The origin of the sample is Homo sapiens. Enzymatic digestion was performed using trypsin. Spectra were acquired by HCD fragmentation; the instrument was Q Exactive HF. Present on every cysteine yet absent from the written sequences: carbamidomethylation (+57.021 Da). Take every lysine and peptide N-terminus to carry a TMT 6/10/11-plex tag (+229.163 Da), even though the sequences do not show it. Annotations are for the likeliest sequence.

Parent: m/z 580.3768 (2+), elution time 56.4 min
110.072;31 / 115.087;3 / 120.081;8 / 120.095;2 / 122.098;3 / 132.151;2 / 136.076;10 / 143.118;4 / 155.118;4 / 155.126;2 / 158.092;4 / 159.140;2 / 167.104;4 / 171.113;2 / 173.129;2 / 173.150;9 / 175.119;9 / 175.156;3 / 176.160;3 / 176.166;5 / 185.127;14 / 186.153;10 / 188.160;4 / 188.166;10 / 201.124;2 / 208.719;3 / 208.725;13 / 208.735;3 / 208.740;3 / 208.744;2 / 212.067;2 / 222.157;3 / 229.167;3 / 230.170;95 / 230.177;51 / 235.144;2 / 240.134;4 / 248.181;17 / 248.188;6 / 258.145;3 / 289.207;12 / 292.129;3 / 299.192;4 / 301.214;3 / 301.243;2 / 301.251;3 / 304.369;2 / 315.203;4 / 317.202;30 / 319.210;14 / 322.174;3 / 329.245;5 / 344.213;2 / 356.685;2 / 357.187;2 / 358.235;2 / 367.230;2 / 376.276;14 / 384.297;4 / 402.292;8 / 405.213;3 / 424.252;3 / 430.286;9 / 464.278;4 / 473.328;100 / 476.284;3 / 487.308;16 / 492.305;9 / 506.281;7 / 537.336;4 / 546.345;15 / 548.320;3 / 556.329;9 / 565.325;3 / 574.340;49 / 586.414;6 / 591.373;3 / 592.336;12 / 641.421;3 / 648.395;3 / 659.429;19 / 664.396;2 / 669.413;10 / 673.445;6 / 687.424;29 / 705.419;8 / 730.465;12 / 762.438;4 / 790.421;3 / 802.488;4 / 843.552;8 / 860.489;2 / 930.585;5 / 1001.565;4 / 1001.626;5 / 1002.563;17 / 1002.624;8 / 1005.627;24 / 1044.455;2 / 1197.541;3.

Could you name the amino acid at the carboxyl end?
It is lysine (K).

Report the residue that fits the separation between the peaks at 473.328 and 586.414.
The peaks are 113.086 apart, matching leucine or isoleucine (L/I) with residue mass 113.084.

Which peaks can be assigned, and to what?
376.276  y1+
473.328  y2+
586.414  y3+
673.445  y4+
730.465  y5+
843.552  y6+
317.202  b1+
430.286  b2+
487.308  b3+
574.340  b4+
687.424  b5+
556.329  b4-H2O+
669.413  b5-H2O+
289.207  a1+
402.292  a2+
546.345  a4+
659.429  a5+
240.134  internal LGS-H2O
258.145  internal LGS
230.170  cleaved tag

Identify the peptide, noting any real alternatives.
SLGSLPK (secure, 99%)

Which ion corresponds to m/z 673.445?
At m/z 673.445 the ion is y4+, which denotes the last 4 residues (SLPK), charge 1+.